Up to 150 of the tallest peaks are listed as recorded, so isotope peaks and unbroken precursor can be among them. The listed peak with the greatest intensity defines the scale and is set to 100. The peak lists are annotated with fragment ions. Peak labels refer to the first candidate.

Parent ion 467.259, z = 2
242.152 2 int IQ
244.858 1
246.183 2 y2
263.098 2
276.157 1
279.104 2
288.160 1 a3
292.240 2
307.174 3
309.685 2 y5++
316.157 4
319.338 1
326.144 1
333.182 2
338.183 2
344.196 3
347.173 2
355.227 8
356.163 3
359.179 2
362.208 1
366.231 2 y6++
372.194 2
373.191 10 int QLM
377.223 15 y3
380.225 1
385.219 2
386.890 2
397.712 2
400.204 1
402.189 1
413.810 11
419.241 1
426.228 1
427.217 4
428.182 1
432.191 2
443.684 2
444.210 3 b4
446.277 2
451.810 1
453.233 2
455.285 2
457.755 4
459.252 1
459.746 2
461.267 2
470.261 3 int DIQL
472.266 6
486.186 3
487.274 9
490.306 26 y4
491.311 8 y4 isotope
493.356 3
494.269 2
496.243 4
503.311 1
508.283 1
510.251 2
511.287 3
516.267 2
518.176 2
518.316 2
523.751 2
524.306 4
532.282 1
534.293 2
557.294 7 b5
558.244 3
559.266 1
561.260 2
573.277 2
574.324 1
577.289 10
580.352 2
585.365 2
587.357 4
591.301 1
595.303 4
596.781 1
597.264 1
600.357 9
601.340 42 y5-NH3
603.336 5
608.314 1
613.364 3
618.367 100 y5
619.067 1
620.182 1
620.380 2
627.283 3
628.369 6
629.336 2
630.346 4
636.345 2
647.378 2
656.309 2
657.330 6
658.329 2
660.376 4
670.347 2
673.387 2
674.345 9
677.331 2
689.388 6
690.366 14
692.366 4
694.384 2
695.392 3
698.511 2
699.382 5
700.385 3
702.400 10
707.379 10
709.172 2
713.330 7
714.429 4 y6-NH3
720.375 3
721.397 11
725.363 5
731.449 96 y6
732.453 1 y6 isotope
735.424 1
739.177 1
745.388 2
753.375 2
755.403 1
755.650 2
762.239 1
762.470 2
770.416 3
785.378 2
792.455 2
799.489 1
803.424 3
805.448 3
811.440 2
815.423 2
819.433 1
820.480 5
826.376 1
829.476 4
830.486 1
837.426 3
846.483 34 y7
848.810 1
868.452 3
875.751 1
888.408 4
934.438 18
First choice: SDIQLMVK
Confidence: very strong, 99%
Modifications: none
Order not fixed by the main ion series: V7-K8

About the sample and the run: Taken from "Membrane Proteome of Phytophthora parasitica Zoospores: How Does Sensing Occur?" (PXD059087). This one is from Phytophthora nicotianae. Sample details: material: zoospore flagella membrane fraction; time: zoospore stage; medium: V8 liquid medium, then 2% water agar for 7 days, zoospores released in water; extract: membrane-enriched (Mem-PER), SDS-PAGE gel band in-gel tryptic digest. enzyme=trypsin. Instrument: timsTOF Pro.